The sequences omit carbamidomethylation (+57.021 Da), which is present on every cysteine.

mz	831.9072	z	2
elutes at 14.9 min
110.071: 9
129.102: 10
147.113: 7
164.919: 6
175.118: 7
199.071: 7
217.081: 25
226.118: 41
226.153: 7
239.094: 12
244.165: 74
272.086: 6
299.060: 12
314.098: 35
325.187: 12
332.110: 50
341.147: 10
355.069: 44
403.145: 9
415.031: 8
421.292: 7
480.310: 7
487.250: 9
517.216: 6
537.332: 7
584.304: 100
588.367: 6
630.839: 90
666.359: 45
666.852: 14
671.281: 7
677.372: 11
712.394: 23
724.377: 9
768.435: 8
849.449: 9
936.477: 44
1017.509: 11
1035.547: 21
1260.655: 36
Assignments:
y_1 +K	147.113
y_2 +P	244.165
y_5 +GGE	487.250
y_6 +P	584.304
y_7 +K	712.394
y_8 +H	849.449
y_9 +S	936.477
y_10 +V	1035.547
y_12 +PQ	1260.655
y_12++	630.839
y_13++ +A	666.359
b_2 +DT	217.081
b_3 +D	332.110
b_4 +A	403.145
y_1-H2O	129.102
y_2-H2O	226.153
b_2-H2O	199.071
b_3-H2O	314.098
int(PQ)	226.118
int(PQV)	325.187
int(PGGE)	341.147
int(PQVSHK)	677.372
H immonium	110.071
Best hit: DTDAPQVSHKPGGEPK - high, 99%
Modifications: none
Molecular formula: C70H111N21O26
Calculated monoisotopic mass: 1661.8009 Da
Precursor mass error: -0.6 ppm
Explained intensity: 79%
Bonds covered: 11 of 15
Protein match: Cytoplasmic dynein 1 heavy chain 1 (DYNC1H1, Q14204)

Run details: Organism of origin: Homo sapiens. Sample details: run type: fraction series; strain: HCCLM3; material: cells; health: hepatocellular carcinoma; method: Q Exactive, data-dependent LC-MS/MS. Peptide fragmentation: HCD.